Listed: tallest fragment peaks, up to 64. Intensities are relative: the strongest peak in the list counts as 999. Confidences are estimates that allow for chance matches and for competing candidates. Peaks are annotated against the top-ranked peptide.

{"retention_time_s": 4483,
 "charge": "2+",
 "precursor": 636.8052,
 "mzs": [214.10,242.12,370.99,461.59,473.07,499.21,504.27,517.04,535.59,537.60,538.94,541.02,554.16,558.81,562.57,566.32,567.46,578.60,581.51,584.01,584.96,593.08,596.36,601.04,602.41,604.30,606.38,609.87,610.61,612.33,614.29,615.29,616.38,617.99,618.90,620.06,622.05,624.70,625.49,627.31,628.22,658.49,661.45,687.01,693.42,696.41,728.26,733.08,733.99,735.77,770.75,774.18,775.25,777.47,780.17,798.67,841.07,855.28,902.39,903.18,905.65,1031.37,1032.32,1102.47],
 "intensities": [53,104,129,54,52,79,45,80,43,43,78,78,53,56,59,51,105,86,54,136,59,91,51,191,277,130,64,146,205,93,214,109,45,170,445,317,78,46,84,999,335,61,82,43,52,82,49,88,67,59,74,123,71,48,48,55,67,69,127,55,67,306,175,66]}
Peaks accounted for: 214.10 [a2]; 242.12 [b2]; 370.99 [b3]; 499.21 [b4]; 627.31 [y5]; 733.08 [b6]; 774.18 [y6]; 775.25 [y6 13C]; 902.39 [y7]; 1031.37 [y8]; 1032.32 [y8 13C]; 1102.47 [y9]
Ranking:
1. [+57.0215]-IAEQFSSMFR, 85%
2. another sequence or form, 15%
Chemical formula: C56H85N15O17S
Monoisotopic mass: 1271.5969 Da
Share of listed intensity explained: 31%
Bonds covered: 6 of 9
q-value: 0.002
Measured neutral mass: 1271.596 Da

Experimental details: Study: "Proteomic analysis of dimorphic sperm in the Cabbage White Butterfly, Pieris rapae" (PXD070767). Species sampled: Pieris rapae rapae. The study characterizes the sperm proteome of the Cabbage White butterfly, comparing fertilizing eupyrene sperm with anucleate apyrene sperm. Sperm morphs were separated by panning from wild-caught adult males, pooled three males per biological replicate (six per morph), and analyzed label-free with technical replicates. Sample details: health: wild-caught adult male. Proteolysis: trypsin. Tandem mass spectra were obtained on Orbitrap Fusion Lumos by means of CID fragmentation. Low-resolution MS/MS; allow 0.5 m/z on fragment masses.